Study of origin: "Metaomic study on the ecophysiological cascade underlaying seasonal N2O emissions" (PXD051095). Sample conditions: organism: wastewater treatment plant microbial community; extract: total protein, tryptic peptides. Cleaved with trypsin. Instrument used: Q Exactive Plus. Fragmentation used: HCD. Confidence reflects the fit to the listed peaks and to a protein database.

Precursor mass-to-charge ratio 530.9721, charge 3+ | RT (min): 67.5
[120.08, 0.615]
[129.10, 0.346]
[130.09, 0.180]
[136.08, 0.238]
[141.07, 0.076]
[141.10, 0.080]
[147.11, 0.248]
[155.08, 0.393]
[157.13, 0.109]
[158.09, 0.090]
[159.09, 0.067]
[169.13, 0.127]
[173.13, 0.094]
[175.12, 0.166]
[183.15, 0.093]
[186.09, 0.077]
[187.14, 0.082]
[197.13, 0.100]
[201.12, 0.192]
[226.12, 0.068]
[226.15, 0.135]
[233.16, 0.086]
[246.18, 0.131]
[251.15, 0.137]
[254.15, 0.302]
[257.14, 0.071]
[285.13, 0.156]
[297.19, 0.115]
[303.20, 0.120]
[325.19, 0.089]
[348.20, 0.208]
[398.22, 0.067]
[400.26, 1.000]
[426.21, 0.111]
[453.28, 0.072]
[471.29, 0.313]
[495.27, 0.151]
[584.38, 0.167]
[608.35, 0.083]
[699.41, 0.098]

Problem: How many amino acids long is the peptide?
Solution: Peptide length = 15 residues.

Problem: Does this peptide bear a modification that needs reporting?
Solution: No.

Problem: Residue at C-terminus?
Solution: K = lysine.

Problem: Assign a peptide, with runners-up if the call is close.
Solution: VPLHFINADIAPGVK, secure, 99%

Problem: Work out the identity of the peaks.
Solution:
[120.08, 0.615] immonium F
[129.10, 0.346] y1-H2O+
[130.09, 0.180] y1-NH3+
[136.08, 0.238] none
[141.07, 0.076] none
[141.10, 0.080] none
[147.11, 0.248] y1+
[155.08, 0.393] internal PG
[157.13, 0.109] none
[158.09, 0.090] internal NA-CO
[159.09, 0.067] none
[169.13, 0.127] a2+
[173.13, 0.094] none
[175.12, 0.166] none
[183.15, 0.093] none
[186.09, 0.077] internal NA
[187.14, 0.082] none
[197.13, 0.100] b2+
[201.12, 0.192] none
[226.12, 0.068] internal APG
[226.15, 0.135] none
[233.16, 0.086] none
[246.18, 0.131] y2+
[251.15, 0.137] internal LH
[254.15, 0.302] internal PGV
[257.14, 0.071] internal HF-CO
[285.13, 0.156] internal HF
[297.19, 0.115] none
[303.20, 0.120] y3+
[325.19, 0.089] internal APGV
[348.20, 0.208] internal PLH
[398.22, 0.067] internal LHF
[400.26, 1.000] y4+
[426.21, 0.111] none
[453.28, 0.072] none
[471.29, 0.313] y5+
[495.27, 0.151] internal PLHF
[584.38, 0.167] y6+
[608.35, 0.083] internal PLHFI
[699.41, 0.098] y7+

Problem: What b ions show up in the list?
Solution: b2.